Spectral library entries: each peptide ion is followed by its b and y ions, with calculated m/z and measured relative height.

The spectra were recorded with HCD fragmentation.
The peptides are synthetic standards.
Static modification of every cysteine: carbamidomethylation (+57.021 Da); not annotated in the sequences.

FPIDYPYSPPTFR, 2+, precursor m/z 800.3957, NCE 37
175.1190 : 12 (y1)
245.1284 : 28 (b2)
322.1874 : 4 (y2)
358.2125 : 2 (b3)
423.2350 : 2 (y3)
473.2395 : 23 (b4)
482.7480 : 2 (y8++)
520.2878 : 5 (y4)
617.3406 : 34 (y5)
636.3028 : 2 (b5)
704.3726 : 15 (y6)
867.4359 : 14 (y7)
964.4887 : 100 (y8)
1127.5520 : 38 (y9)
1242.5790 : 22 (y10)
1355.6631 : 10 (y11)
1452.7158 : 1 (y12)

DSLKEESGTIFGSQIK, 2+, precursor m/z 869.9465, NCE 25
147.1128 : 22 (y1)
203.0663 : 7 (b2)
260.1969 : 18 (y2)
316.1503 : 9 (b3)
388.2554 : 10 (y3)
444.2453 : 19 (b4)
474.2195 : 3 (b9++)
475.2875 : 9 (y4)
532.3090 : 46 (y5)
573.2878 : 50 (b5)
604.2957 : 4 (b11++)
632.8064 : 4 (b12++)
676.3224 : 3 (b13++)
679.3774 : 60 (y6)
702.3304 : 46 (b6)
712.3750 : 100 (y13++)
740.3517 : 7 (b14++)
768.9171 : 37 (y14++)
789.3625 : 19 (b7)
792.4614 : 22 (y7)
796.8937 : 15 (b15++)
812.4330 : 76 (y15++)
846.3840 : 7 (b8)
893.5091 : 13 (y8)
947.4316 : 9 (b9)
950.5306 : 41 (y9)
1037.5626 : 60 (y10)
1060.5157 : 18 (b10)
1166.6052 : 57 (y11)
1207.5841 : 10 (b11)
1295.6478 : 68 (y12)
1423.7427 : 4 (y13)

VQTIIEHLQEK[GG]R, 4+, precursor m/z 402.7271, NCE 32
175.1190 : 36 (y1)
228.1343 : 43 (b2)
329.1819 : 12 (b3)
417.2568 : 33 (y2)
442.2660 : 2 (b4)
462.7541 : 97 (y6++)
478.5964 : 19 (b11+++)
527.2755 : 35 (y7++)
546.2994 : 38 (y3)
583.8174 : 81 (y8++)
640.3595 : 18 (y9++)
674.3580 : 100 (y4)
717.3910 : 4 (b11++)
787.4421 : 96 (y5)
924.5010 : 29 (y6)
1053.5436 : 16 (y7)

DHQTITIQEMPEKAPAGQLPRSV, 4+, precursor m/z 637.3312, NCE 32
118.0863 : 8 (y1)
205.1183 : 1 (y2)
229.6397 : 11 (y4++)
253.0931 : 29 (b2)
286.1818 : 3 (y5++)
298.1454 : 2 (b5++)
348.6692 : 13 (b6++)
361.2194 : 3 (y3)
381.1517 : 19 (b3)
405.2112 : 6 (b7++)
450.5894 : 10 (y13+++)
458.2722 : 100 (y4)
462.7667 : 15 (y9++)
469.2405 : 8 (b8++)
482.1994 : 24 (b4)
494.2695 : 1 (y14+++)
498.2853 : 5 (y10++)
533.7618 : 12 (b9++)
562.3328 : 16 (y11++)
571.3562 : 26 (y5)
595.2834 : 23 (b5)
626.8541 : 5 (y12++)
651.3472 : 5 (y18+++)
675.3804 : 90 (y13++)
696.3311 : 38 (b6)
699.4148 : 7 (y6)
740.9007 : 19 (y14++)
756.4363 : 15 (y7)
765.4106 : 2 (y21+++)
781.4022 : 2 (b21+++)
805.4219 : 14 (y15++)
809.4152 : 10 (b7)
810.4129 : 5 (b22+++)
811.8958 : 5 (b14++)
827.4734 : 9 (y8)
869.4512 : 8 (y16++)
924.5261 : 67 (y9)
925.9933 : 2 (y17++)
937.4738 : 8 (b8)
988.4807 : 2 (b18++)
995.5632 : 23 (y10)
1066.5164 : 13 (b9)
1123.6582 : 5 (y11)
1197.5569 : 3 (b10)
1252.7008 : 1 (y12)
1349.7535 : 2 (y13)

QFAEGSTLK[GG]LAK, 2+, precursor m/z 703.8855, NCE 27
147.1128 : 18 (y1)
218.1499 : 18 (y2)
276.1343 : 32 (b2)
331.2340 : 17 (y3)
347.1714 : 21 (b3)
466.2822 : 5 (y8++)
476.2140 : 6 (b4)
530.8035 : 7 (y9++)
566.3220 : 12 (y10++)
573.3719 : 18 (y4)
639.8563 : 6 (y11++)
787.5036 : 22 (y6)
874.5356 : 25 (y7)
931.5571 : 100 (y8)
1060.5997 : 48 (y9)
1131.6368 : 87 (y10)
1260.6583 : 4 (b11)
1278.7052 : 6 (y11)

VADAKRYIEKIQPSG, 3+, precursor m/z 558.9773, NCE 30
163.0713 : 39 (y2)
171.1128 : 32 (b2)
260.1241 : 79 (y3)
286.1397 : 13 (b3)
388.1827 : 5 (y4)
523.7851 : 3 (b9++)
587.8326 : 8 (b10++)
595.8300 : 3 (y10++)
629.3617 : 5 (y6)
644.3746 : 11 (b11++)
659.8775 : 13 (y11++)
695.3961 : 29 (y12++)
708.4039 : 39 (b12++)
752.9095 : 100 (y13++)
758.4043 : 5 (y7)
788.4281 : 84 (y14++)

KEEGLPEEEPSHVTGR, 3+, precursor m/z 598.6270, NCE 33
175.1190 : 5 (y1)
232.1404 : 5 (y2)
258.1448 : 9 (b2)
285.1613 : 23 (y5++)
327.6765 : 1 (b6++)
328.6774 : 6 (y6++)
333.1881 : 24 (y3)
377.2037 : 54 (y7++)
387.1874 : 5 (b3)
392.1978 : 1 (b7++)
432.2565 : 28 (y4)
441.7250 : 5 (y8++)
444.2089 : 2 (b4)
456.7191 : 1 (b8++)
506.2463 : 6 (y9++)
557.2930 : 36 (b5)
569.3154 : 17 (y5)
570.7676 : 5 (y10++)
613.2828 : 2 (b11++)
619.2940 : 100 (y11++)
654.3457 : 2 (b6)
656.3475 : 18 (y6)
675.8361 : 5 (y12++)
681.8123 : 3 (b12++)
704.3468 : 5 (y13++)
753.4002 : 79 (y7)
768.8681 : 6 (y14++)
783.3883 : 12 (b7)
833.3893 : 5 (y15++)
882.4428 : 13 (y8)
912.4309 : 13 (b8)
1011.4854 : 14 (y9)
1041.4735 : 12 (b9)
1140.5280 : 6 (y10)
1225.5583 : 3 (b11)
1237.5808 : 19 (y11)

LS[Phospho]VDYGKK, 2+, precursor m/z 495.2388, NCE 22
147.1128 : 80 (y1)
275.2078 : 9 (y2)
281.0897 : 67 (b2)
332.2292 : 28 (y3)
355.1976 : 13 (y6++)
438.6968 : 79 (y7++)
610.3195 : 89 (y5)
709.3879 : 100 (y6)
843.3648 : 8 (b7)
876.3863 : 54 (y7)

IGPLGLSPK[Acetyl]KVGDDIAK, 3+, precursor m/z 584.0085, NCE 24
171.1128 : 8 (b2)
268.1656 : 12 (b3)
331.2340 : 3 (y3)
381.2496 : 8 (b4)
438.2711 : 5 (b5)
446.2609 : 3 (y4)
551.3552 : 3 (b6)
556.8192 : 18 (y10++)
600.3351 : 20 (y11++)
618.3093 : 5 (y6)
656.8772 : 15 (y12++)
685.3879 : 100 (y13++)
717.3777 : 5 (y7)
741.9299 : 30 (y14++)
790.4564 : 40 (y15++)
818.9670 : 100 (y16++)
845.4727 : 3 (y8)

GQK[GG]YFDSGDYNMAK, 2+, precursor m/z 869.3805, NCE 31
147.1128 : 13 (y1)
186.0873 : 17 (b2)
218.1499 : 15 (y2)
349.1904 : 16 (y3)
428.2252 : 70 (b3)
463.2333 : 18 (y4)
591.2885 : 15 (b4)
626.2966 : 28 (y5)
738.3569 : 9 (b5)
776.8405 : 24 (y12++)
798.3451 : 15 (y7)
885.3771 : 49 (y8)
1000.4041 : 55 (y9)
1147.4724 : 100 (y10)
1310.5358 : 69 (y11)
1552.6737 : 8 (y12)

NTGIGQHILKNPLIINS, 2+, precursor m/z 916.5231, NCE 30
216.0979 : 57 (b2)
220.0928 : 40 (y2)
273.1194 : 41 (b3)
333.1768 : 21 (y3)
386.2034 : 23 (b4)
443.2249 : 6 (b5)
446.2609 : 7 (y4)
531.8063 : 9 (b10++)
571.2834 : 9 (b6)
588.8278 : 33 (b11++)
631.3850 : 4 (y11++)
637.3542 : 45 (b12++)
656.3978 : 31 (y6)
693.8962 : 83 (b13++)
708.3423 : 38 (b7)
750.4383 : 100 (b14++)
770.4407 : 4 (y7)
806.9803 : 31 (b15++)
821.4265 : 53 (b8)
859.5016 : 4 (y16++)
864.0018 : 7 (b16++)
898.5356 : 12 (y8)
934.5105 : 62 (b9)
1011.6197 : 9 (y9)
1062.6055 : 21 (b10)
1124.7037 : 5 (y10)
1176.6484 : 33 (b11)
1261.7627 : 8 (y11)
1273.7012 : 4 (b12)
1386.7852 : 15 (b13)
1446.8428 : 4 (y13)
1499.8693 : 11 (b14)

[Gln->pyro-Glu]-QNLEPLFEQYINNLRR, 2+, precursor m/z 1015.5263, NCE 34
175.1190 : 27 (y1)
226.0822 : 3 (b2)
339.1663 : 39 (b3)
444.3041 : 2 (y3)
468.2089 : 28 (b4)
538.8016 : 24 (y8++)
565.2617 : 6 (b5)
603.3229 : 2 (y9++)
672.3900 : 2 (y5)
676.8571 : 8 (y10++)
678.3457 : 6 (b6)
781.9255 : 100 (y12++)
846.4468 : 7 (y13++)
902.9888 : 4 (y14++)
1076.5959 : 5 (y8)
1205.6385 : 5 (y9)
1352.7069 : 4 (y10)
1465.7910 : 2 (y11)
1562.8438 : 7 (y12)
1855.9337 : 4 (b15)

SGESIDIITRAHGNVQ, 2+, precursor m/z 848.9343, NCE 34
145.0608 : 26 (b2)
147.0764 : 31 (y1)
246.1448 : 18 (y2)
274.1034 : 58 (b3)
361.1354 : 52 (b4)
417.2092 : 6 (y4)
474.2195 : 7 (b5)
554.2681 : 18 (y5)
554.8147 : 5 (y10++)
589.2464 : 29 (b6)
612.3282 : 5 (y11++)
625.3052 : 6 (y6)
640.8333 : 10 (b12++)
668.8702 : 5 (y12++)
669.3441 : 19 (b13++)
702.3304 : 9 (b7)
712.3862 : 17 (y13++)
726.3655 : 52 (b14++)
775.8997 : 22 (b15++)
776.9075 : 2 (y14++)
781.4064 : 18 (y7)
805.4183 : 2 (y15++)
815.4146 : 2 (b8)
882.4540 : 56 (y8)
995.5381 : 79 (y9)
1072.5634 : 16 (b10)
1108.6222 : 48 (y10)
1143.6005 : 22 (b11)
1223.6492 : 100 (y11)
1280.6593 : 25 (b12)
1336.7332 : 19 (y12)
1423.7653 : 15 (y13)
1451.7238 : 5 (b14)